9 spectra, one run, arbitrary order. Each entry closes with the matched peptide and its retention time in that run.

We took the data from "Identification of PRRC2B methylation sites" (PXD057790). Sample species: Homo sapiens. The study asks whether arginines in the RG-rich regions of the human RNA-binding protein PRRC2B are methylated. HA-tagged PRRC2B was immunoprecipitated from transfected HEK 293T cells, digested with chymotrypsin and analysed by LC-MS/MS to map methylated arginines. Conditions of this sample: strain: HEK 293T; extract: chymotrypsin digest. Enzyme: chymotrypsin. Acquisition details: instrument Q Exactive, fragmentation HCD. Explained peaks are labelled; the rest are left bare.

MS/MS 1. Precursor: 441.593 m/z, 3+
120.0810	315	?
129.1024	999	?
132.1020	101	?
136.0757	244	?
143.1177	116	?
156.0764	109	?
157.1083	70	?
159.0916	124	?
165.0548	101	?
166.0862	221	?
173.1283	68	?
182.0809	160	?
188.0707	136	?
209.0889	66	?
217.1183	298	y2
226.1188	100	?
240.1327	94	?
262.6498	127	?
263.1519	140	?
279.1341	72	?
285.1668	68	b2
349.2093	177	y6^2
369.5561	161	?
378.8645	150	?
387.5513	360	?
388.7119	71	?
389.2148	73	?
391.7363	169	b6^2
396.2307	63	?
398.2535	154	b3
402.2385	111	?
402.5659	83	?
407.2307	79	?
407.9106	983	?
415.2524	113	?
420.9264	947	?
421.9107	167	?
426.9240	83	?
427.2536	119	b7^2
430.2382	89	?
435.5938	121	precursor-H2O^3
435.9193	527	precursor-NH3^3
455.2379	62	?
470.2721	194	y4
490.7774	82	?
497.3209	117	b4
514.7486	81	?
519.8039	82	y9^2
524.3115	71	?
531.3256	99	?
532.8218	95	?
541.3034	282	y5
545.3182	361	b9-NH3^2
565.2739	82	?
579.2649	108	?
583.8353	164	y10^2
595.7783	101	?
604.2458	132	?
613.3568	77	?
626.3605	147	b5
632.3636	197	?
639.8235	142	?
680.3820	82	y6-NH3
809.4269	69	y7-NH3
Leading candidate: RQLVERAPRPT
Probability: 99%
Eluted at 21.4 min

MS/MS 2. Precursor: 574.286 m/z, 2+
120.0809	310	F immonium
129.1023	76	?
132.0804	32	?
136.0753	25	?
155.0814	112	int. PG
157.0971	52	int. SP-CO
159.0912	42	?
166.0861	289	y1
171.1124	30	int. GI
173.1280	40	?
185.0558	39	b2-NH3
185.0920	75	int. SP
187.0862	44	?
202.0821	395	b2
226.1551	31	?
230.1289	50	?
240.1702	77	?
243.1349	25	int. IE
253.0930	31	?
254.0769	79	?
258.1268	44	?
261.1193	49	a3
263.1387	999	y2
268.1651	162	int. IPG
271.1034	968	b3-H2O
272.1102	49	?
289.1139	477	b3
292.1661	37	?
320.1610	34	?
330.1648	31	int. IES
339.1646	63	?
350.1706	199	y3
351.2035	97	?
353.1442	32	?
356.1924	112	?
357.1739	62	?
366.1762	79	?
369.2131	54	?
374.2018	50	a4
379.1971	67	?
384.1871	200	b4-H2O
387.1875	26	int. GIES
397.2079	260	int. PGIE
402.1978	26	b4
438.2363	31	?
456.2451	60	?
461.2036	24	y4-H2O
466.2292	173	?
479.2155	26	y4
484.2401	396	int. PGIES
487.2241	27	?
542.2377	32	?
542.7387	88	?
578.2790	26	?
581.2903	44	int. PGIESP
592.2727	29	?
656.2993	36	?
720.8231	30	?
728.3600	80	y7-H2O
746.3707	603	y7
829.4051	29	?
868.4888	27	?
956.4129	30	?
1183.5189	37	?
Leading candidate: SNSIPGIESPF
Probability: 99%
Eluted at 51.8 min

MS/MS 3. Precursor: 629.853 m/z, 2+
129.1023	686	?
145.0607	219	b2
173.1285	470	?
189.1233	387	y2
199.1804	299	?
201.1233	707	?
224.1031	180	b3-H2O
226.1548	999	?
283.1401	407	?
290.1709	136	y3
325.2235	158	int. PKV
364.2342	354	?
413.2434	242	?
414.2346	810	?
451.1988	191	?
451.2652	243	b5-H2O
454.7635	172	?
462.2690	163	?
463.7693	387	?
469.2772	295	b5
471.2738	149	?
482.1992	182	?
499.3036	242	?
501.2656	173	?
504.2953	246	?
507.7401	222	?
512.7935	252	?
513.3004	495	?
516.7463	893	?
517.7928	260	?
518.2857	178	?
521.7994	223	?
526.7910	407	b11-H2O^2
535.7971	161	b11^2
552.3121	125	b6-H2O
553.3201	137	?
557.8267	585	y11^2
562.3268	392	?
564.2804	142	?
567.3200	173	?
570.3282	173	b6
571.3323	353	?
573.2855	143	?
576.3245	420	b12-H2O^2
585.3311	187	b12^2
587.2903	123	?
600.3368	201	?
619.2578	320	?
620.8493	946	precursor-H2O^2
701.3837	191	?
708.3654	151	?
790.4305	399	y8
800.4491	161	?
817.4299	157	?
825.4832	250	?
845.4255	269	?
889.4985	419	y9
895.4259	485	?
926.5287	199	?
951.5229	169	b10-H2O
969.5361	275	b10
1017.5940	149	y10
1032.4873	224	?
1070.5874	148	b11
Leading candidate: GSPKVTKDGVTVA
Probability: 99%
Eluted at 26.2 min

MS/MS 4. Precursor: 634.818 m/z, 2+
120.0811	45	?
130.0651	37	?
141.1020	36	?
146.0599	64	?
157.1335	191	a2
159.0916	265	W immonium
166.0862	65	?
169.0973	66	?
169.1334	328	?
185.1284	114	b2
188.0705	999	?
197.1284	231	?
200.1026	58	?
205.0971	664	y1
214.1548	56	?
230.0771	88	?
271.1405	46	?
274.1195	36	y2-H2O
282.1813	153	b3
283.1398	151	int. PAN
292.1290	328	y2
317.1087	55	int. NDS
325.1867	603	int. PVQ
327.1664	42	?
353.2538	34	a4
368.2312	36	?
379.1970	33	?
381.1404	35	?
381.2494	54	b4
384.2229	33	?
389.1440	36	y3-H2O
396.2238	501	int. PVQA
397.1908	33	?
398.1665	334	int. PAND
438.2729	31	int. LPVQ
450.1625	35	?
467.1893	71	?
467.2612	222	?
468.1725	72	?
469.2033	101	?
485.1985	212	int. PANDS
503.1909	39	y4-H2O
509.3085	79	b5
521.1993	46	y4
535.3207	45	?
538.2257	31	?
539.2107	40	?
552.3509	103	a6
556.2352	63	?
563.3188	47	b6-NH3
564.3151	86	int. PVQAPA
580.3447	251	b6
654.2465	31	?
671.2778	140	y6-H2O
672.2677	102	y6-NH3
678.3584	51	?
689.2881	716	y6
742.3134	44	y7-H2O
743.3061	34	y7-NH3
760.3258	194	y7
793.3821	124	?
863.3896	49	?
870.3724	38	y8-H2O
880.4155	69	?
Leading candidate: ALPVQAPANDSW
Probability: 99%
Eluted at 45.1 min

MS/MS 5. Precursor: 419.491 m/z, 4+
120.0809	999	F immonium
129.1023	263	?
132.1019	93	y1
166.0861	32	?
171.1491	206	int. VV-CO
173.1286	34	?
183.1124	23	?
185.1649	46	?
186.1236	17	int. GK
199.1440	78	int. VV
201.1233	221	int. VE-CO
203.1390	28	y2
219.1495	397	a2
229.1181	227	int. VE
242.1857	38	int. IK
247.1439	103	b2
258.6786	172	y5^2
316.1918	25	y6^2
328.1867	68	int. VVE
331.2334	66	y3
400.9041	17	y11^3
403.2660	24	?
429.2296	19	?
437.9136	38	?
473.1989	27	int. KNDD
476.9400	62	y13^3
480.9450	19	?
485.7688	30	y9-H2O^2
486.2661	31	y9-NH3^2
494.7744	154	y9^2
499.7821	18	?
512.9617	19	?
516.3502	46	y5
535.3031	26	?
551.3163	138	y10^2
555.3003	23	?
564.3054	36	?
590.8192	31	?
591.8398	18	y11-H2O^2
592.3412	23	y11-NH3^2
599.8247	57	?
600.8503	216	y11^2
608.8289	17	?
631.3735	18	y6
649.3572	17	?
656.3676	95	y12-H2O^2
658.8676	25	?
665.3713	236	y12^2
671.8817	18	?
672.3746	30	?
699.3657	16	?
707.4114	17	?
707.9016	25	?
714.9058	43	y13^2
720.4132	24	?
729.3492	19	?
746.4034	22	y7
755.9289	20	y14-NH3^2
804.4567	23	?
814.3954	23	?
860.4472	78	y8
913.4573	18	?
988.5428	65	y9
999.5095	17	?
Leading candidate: FVVEVIKNDDGKKAL
Probability: 99%
Eluted at 36.7 min

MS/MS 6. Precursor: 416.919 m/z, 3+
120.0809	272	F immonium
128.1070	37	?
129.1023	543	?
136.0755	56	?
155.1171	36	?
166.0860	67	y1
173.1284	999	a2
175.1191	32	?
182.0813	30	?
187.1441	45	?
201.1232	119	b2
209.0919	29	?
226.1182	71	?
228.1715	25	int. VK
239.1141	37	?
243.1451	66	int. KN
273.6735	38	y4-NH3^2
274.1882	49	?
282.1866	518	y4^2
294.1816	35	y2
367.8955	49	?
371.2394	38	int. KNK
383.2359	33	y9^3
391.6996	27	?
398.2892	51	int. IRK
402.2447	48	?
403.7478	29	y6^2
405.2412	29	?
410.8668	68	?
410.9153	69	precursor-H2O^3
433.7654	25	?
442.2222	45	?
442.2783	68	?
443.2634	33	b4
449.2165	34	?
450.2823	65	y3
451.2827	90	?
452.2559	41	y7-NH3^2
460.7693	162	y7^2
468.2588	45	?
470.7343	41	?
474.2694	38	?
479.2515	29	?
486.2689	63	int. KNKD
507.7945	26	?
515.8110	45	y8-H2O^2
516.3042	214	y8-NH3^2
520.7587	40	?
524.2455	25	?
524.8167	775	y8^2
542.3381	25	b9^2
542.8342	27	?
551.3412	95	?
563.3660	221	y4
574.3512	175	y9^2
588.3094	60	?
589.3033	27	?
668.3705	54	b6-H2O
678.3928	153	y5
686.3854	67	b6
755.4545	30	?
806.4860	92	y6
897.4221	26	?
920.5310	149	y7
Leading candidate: TVKNKDIRKF
Probability: 99%
Eluted at 19.8 min

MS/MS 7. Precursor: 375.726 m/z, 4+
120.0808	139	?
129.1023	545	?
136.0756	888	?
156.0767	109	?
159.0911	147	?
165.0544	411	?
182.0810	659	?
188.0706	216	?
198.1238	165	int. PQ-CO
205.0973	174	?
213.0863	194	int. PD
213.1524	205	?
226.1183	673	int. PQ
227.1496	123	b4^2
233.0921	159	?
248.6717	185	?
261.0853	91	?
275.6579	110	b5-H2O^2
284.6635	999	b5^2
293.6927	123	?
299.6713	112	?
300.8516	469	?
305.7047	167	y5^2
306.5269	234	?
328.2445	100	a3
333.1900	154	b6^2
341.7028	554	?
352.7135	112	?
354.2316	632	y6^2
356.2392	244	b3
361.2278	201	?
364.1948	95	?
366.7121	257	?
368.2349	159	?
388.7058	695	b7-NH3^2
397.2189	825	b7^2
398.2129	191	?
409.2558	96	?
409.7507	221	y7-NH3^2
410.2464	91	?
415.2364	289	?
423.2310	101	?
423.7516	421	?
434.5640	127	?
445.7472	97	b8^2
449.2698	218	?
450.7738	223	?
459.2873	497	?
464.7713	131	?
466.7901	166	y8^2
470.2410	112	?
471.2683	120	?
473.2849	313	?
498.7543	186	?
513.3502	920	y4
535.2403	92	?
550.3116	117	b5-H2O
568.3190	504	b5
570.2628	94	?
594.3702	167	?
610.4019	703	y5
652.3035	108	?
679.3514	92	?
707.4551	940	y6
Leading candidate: RKAPDPQPPPRKL
Probability: 99%
Eluted at 21.0 min

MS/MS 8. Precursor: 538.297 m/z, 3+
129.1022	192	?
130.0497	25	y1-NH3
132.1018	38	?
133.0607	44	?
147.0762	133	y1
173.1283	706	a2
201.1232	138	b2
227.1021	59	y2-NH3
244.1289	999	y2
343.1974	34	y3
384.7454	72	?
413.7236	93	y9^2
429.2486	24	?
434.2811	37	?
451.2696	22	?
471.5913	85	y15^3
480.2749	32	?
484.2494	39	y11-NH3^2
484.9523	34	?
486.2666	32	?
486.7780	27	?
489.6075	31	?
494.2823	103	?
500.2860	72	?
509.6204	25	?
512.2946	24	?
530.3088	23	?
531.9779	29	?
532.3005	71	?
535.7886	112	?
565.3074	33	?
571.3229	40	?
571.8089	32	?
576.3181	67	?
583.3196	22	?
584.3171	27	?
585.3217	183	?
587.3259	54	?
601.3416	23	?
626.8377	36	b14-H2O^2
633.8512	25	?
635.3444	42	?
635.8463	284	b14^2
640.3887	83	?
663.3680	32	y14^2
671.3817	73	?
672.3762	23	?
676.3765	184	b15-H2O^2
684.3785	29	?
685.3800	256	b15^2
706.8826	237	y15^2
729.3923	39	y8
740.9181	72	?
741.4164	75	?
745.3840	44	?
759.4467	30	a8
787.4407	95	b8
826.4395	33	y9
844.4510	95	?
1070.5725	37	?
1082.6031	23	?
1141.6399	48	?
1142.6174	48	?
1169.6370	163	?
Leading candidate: SISGKRSAPGGGSKVPQ
Probability: 99%
Eluted at 19.4 min

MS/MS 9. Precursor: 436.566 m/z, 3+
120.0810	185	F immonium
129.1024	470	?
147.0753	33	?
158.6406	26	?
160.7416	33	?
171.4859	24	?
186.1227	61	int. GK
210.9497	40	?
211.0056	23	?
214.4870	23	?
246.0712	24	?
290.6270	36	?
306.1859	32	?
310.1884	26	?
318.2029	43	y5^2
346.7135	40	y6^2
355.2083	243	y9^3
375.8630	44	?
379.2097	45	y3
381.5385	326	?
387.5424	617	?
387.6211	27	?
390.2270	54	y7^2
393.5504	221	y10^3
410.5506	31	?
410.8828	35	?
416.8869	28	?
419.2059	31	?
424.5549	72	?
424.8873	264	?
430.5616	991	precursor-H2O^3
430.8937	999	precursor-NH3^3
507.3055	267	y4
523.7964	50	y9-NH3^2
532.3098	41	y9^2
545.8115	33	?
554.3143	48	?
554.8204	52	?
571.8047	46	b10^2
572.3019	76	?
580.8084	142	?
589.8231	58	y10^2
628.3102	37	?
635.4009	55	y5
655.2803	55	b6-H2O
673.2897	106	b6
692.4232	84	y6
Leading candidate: EDRQSGKKRGF
Probability: 99%
Eluted at 17.0 min